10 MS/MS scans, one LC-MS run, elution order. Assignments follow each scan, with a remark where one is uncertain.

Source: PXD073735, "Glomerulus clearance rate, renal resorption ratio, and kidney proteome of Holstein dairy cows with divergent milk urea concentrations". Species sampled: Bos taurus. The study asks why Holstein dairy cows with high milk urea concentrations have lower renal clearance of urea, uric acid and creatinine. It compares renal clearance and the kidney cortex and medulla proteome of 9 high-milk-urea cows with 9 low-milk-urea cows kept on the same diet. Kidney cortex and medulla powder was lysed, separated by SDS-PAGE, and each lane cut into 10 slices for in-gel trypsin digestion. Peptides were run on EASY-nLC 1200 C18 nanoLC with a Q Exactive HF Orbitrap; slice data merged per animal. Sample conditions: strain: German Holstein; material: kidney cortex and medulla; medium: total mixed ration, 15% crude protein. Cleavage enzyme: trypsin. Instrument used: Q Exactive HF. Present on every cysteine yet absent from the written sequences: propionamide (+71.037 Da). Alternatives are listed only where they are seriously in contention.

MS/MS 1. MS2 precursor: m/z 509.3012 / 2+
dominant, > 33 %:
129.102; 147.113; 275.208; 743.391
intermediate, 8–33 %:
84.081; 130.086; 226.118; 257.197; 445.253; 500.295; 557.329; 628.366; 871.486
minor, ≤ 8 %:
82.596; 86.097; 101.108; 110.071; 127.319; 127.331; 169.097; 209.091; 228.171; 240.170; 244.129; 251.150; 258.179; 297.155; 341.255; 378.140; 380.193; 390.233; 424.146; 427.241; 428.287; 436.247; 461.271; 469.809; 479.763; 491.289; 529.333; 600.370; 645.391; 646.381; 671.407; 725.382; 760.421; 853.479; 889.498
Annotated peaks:
* 147.113 = y1
* 275.208 = y2
* 390.233 = y3
* 461.271 = y4
* 228.171 = b2
* 341.255 = b3
* 428.287 = b4
* 557.329 = b5
* 628.366 = b6
* 743.391 = b7
* 871.486 = b8
* 436.247 = b8^2
* 129.102 = y1-18
* 130.086 = y1-17
* 257.197 = y2-18
* 258.179 = y2-17
* 725.382 = b7-18
* 853.479 = b8-18
* 427.241 = b8-18^2
* 529.333 = a5
* 600.370 = a6
* 500.295 = precursor-18^2
* 244.129 = DK internal
* 84.081 = imm K-17
* 86.097 = imm L/I
* 101.108 = imm K
Proposed peptides: {"GK(me3)ISEADKK": "probable"}
Backbone bonds with an ion: 7 of 8
Precursor neutral mass: 1016.588 Da

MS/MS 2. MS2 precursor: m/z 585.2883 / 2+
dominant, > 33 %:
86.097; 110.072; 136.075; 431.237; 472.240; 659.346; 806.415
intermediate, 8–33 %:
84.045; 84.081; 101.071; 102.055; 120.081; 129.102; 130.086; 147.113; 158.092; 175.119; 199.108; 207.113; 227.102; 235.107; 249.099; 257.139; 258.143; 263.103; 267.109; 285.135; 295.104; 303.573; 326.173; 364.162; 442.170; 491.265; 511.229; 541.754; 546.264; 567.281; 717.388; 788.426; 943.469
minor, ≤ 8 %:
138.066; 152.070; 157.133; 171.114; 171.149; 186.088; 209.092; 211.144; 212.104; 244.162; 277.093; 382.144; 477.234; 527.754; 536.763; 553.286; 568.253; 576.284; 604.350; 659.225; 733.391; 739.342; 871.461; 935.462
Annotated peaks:
* 175.119 = y1
* 431.237 = y4
* 546.264 = y5
* 659.346 = y6
* 806.415 = y7
* 943.469 = y8
* 472.240 = y8^2
* 536.763 = y9^2
* 227.102 = b2
* 364.162 = b3
* 511.229 = b4
* 739.342 = b6
* 158.092 = y1-17
* 527.754 = y9-18^2
* 209.092 = b2-18
* 199.108 = a2
* 576.284 = precursor-18^2
* 186.088 = QG internal
* 249.099 = EH-18 internal
* 257.139 = HF-28 internal
* 267.109 = EH internal
* 285.135 = HF internal
* 84.045 = imm E-18
* 86.097 = imm L/I
* 101.071 = imm Q
* 102.055 = imm E
* 110.072 = imm H
* 120.081 = imm F
Proposed peptides: {"PEHFLDAQGR": "confident"}
Backbone bonds with an ion: 7 of 9
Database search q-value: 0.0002
Precursor neutral mass: 1168.562 Da

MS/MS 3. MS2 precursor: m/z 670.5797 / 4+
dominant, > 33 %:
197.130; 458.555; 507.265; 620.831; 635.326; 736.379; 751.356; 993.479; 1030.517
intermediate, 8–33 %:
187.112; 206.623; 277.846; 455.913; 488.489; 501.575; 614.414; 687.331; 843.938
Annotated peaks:
* 507.265 = y4
* 635.326 = y5
* 736.379 = y6
* 993.479 = y8
* 687.331 = b11^2
* 458.555 = b11^3
* 751.356 = b12^2
Proposed peptides: {"RLQEDKEQM(ox)AQQLAQETQGFQR with an M+1 precursor": "probable"}
Backbone bonds with an ion: 6 of 21
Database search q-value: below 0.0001
Species: Bos taurus
Precursor neutral mass: 2678.290 Da (M+1 peak)

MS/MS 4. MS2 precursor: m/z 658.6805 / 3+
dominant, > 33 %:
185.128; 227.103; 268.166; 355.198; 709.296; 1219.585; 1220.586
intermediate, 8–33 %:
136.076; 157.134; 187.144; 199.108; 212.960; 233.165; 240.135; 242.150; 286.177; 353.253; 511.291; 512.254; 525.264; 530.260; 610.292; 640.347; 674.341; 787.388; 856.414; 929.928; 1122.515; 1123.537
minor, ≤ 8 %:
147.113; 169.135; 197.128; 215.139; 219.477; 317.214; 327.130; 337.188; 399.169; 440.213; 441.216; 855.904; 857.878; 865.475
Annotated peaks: -
Proposed peptides: unknown
Precursor neutral mass: 1973.020 Da

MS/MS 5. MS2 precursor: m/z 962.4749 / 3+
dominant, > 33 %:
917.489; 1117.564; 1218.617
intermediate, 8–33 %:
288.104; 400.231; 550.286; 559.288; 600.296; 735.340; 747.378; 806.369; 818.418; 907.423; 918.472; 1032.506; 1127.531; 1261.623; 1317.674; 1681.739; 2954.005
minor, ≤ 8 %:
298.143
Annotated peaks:
* 735.340 = y8
* 806.369 = y9
* 907.423 = y10
* 1117.564 = y12
* 559.288 = y12^2
* 1218.617 = y13
* 1317.674 = y14
* 747.378 = b6
* 818.418 = b7
* 917.489 = b8
* 1032.506 = b9
* 1261.623 = b11
* 550.286 = y12-18^2
Proposed peptides: {"SRQDLFAVDTQM(ox)GTVTPLTAGGSGGSWK with an M+2 precursor": "probable"}
Backbone bonds with an ion: 11 of 27
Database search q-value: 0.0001
Species: Bos taurus
Precursor neutral mass: 2884.403 Da (M+2 peak)

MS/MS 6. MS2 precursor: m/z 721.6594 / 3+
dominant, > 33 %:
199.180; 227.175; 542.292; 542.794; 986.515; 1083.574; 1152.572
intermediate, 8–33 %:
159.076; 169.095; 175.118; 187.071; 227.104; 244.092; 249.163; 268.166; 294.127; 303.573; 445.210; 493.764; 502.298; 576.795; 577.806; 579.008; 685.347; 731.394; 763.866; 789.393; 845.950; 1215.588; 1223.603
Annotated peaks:
* 175.118 = y1
* 502.298 = y4
* 1152.572 = y10
* 576.795 = y10^2
* 763.866 = y14^2
* 187.071 = b2
* 244.092 = b3
* 159.076 = a2
Proposed peptides: {"DAGACFSASEPDAMHVVLDR with an M+1 precursor": "probable"}
Backbone bonds with an ion: 6 of 19
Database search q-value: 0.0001
Species: Bos taurus
Precursor neutral mass: 2161.956 Da (M+1 peak)

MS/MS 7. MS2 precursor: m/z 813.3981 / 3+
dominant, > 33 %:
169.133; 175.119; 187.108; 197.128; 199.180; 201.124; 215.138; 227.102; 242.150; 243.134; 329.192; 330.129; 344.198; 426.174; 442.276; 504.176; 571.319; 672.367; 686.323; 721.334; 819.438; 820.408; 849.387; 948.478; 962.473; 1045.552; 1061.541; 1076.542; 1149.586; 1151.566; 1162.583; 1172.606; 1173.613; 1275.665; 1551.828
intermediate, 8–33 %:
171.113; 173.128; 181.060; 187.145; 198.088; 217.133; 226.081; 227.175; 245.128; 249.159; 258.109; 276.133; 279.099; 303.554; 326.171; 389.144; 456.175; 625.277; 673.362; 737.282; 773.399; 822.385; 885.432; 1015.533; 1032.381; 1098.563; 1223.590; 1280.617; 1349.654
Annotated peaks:
* 686.323 = y5
* 849.387 = y6
* 962.473 = y7
* 1061.541 = y8
* 1162.583 = y9
* 1275.665 = y10
* 1551.828 = y12
* 226.081 = b2-17
* 389.144 = b3-17
* 504.176 = b4-17
* 737.282 = b6-18
* 1032.381 = b8-17
Proposed peptides: {"QNYDYAMYLLTVLYHESWK with an M+1 precursor": "probable"}
Backbone bonds with an ion: 7 of 18
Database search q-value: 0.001
Species: Bos taurus
Precursor neutral mass: 2437.172 Da (M+1 peak)

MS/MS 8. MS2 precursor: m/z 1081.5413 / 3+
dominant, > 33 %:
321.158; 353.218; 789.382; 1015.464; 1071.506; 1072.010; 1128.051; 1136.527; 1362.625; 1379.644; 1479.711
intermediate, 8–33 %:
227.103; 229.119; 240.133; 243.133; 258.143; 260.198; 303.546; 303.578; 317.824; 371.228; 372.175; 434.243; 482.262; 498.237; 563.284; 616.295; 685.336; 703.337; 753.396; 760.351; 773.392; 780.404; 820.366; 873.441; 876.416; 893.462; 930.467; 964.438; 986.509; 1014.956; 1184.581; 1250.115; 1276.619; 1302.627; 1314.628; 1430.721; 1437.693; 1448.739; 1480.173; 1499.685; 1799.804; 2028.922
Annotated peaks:
* 321.158 = y2
* 434.243 = y3
* 563.284 = y4
* 789.382 = y6
* 876.416 = y7
* 1136.527 = y9
* 1362.625 = y11
* 1499.685 = y12
* 964.438 = y16^2
* 2028.922 = y17
* 1014.956 = y17^2
* 1071.506 = y18^2
* 1128.051 = y19^2
* 1184.581 = y20^2
* 1250.115 = y21^2
* 1314.628 = y22^2
* 371.228 = b4
* 873.441 = b8
* 986.509 = b9
* 353.218 = b4-18
* 227.103 = PE internal
* 240.133 = GIS-18 internal
* 243.133 = LE internal
* 258.143 = GIS internal
* 372.175 = LEE internal
* 1015.464 = y17^2+i
* 1072.010 = y18^2+i
Proposed peptides: {"LGISLEEMLLITEDALHPEPYSPEEICK with an M+2 precursor": "probable"}
Backbone bonds with an ion: 16 of 27
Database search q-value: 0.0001
Species: Bos taurus
Precursor neutral mass: 3241.602 Da (M+2 peak)

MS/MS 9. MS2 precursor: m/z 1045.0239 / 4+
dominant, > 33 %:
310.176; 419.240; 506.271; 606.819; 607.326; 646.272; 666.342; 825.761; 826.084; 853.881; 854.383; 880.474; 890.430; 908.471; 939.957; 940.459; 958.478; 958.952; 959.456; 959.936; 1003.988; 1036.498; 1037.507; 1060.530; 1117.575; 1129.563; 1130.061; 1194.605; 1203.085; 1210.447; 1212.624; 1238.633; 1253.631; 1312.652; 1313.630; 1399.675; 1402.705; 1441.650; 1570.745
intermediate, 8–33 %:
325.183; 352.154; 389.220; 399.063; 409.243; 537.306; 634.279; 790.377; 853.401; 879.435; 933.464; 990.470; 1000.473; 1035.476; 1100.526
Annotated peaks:
* 310.176 = y2
* 409.243 = y3
* 537.306 = y4
* 666.342 = y5
* 908.471 = y7
* 1037.507 = y8
* 1312.652 = y10
* 890.430 = b15^2
* 939.957 = b16^2
* 1003.988 = b17^2
* 1060.530 = b18^2
* 1203.085 = b21^2
* 1238.633 = b22^2
* 826.084 = b22^3
* 933.464 = b8-17
* 1194.605 = b21-17^2
* 940.459 = b16^2+i
Proposed peptides: {"LLHDLQETASREEEQVQLIGN(deam)AFLEFQEELEQVYK": "possible", "LLHDLQETASREEEQVQLIGNAFLEFQEELEQVYK with an M+1 precursor": "possible"}
Species: Bos taurus
Precursor neutral mass: 4176.066 Da

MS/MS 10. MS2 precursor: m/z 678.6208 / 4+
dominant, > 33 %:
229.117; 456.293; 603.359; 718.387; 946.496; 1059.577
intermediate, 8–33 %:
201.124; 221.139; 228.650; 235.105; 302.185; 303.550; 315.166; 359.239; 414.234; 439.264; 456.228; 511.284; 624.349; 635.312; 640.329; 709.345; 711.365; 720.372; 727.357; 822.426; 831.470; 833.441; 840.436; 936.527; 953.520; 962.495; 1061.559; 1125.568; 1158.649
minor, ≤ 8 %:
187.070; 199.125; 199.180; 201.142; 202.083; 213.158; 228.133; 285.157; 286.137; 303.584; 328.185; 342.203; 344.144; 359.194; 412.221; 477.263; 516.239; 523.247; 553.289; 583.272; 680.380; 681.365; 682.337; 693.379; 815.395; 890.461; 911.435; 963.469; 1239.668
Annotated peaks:
* 359.239 = y3
* 456.293 = y4
* 228.650 = y4^2
* 603.359 = y5
* 302.185 = y5^2
* 718.387 = y6
* 831.470 = y7
* 946.496 = y8
* 1059.577 = y9
* 1158.649 = y10
* 412.221 = b4
* 511.284 = b5
* 640.329 = b6
* 727.357 = b7
* 840.436 = b8
* 953.520 = b9
* 1125.568 = b11
* 439.264 = y4-17
* 709.345 = b7-18
* 822.426 = b8-18
* 201.124 = SL internal
* 202.083 = NS internal
* 213.158 = LV internal
* 228.133 = IN internal
* 229.117 = VE internal
* 285.157 = GLN internal
* 286.137 = LDG internal
* 315.166 = LNS internal
* 328.185 = VLD internal
* 342.203 = LLD internal
* 344.144 = DLD internal
* 414.234 = NSLV internal
Proposed peptides: {"SPINVESLLDGLNSLVLDLDFPALR with an M+1 precursor": "probable"}
Backbone bonds with an ion: 15 of 24
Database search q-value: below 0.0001
Species: Bos taurus
Precursor neutral mass: 2710.454 Da (M+1 peak)